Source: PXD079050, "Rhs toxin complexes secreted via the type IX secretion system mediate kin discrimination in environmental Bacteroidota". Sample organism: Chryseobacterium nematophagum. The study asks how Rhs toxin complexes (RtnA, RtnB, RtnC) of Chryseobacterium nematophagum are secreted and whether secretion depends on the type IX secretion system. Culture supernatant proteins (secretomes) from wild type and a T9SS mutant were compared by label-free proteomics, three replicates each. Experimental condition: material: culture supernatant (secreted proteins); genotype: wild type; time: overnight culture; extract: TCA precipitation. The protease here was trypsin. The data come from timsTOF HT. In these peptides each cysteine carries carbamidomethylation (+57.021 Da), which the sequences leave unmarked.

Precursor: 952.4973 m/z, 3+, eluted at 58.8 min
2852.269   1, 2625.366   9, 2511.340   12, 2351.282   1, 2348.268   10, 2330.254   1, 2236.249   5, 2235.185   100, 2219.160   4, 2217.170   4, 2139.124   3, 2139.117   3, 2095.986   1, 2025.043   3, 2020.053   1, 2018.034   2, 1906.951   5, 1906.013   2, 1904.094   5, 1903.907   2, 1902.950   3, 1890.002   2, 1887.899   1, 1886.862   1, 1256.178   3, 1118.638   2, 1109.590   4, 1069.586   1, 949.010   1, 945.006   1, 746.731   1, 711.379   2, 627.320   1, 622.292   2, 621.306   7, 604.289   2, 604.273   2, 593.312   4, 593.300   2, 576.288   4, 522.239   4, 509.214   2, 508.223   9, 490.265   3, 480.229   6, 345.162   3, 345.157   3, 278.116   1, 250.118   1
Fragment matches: internal NY-CO (250.118), internal NY (278.116), b3 (345.157), a4 (480.229), internal VNYI (490.265), b4 (508.223), a5 (593.312), b5-NH3 (604.273), b5 (621.306), internal PIEGMV (627.320), y6 (711.379), y20-NH3 2+ (1109.590), y22 2+ (1256.178), b17 (1903.907), y18 (2025.043), y20-H2O (2217.170), y20 (2235.185), y21-H2O (2330.254), y21 (2348.268), y22 (2511.340), y23 (2625.366)
Sequences that fit: {"MVNYIPIEGMVSQ(deam)NVLNKIHNIQ(deam)AK": "15%", "MVNYIPIEGMVSQ(deam)NVLNKIHN(deam)IQAK": "15%", "MVNYIPIEGMVSQN(deam)VLNKIHNIQ(deam)AK": "15%", "MVNYIPIEGMVSQN(deam)VLNKIHN(deam)IQAK": "10%"}
The fragments leave the site open.
Measured neutral mass: 2854.470 Da